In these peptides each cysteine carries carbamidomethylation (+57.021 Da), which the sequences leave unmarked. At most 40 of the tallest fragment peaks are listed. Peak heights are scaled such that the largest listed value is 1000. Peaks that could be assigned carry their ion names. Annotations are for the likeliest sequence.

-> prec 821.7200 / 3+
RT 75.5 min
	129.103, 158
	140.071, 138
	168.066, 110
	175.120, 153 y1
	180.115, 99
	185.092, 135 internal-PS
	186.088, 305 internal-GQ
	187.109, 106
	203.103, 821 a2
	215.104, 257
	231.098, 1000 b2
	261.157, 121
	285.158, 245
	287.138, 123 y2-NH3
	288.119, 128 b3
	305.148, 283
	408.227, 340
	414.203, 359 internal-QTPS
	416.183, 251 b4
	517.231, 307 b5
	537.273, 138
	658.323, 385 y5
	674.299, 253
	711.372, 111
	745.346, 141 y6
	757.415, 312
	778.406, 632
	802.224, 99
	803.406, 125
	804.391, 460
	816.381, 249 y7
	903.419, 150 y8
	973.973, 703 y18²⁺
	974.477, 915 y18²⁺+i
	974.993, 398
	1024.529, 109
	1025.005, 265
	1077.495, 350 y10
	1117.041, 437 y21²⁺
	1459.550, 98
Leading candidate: TEGQTPSSSRLELSSSASPQEER
Posterior probability: 90%
Runners-up: none in contention
Modifications: none | Matched intensity: 59% | Organism: Homo sapiens | Measured neutral mass: 2462.138 Da | Order taken from the database: T1-E2, P6-L13, P19-E22

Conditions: This one is from Homo sapiens. The sample: strain: HEK293T; material: cells; method: Q Exactive, data-dependent MS/MS. Enzyme used for proteolysis: trypsin. Note that fragmentation was by HCD.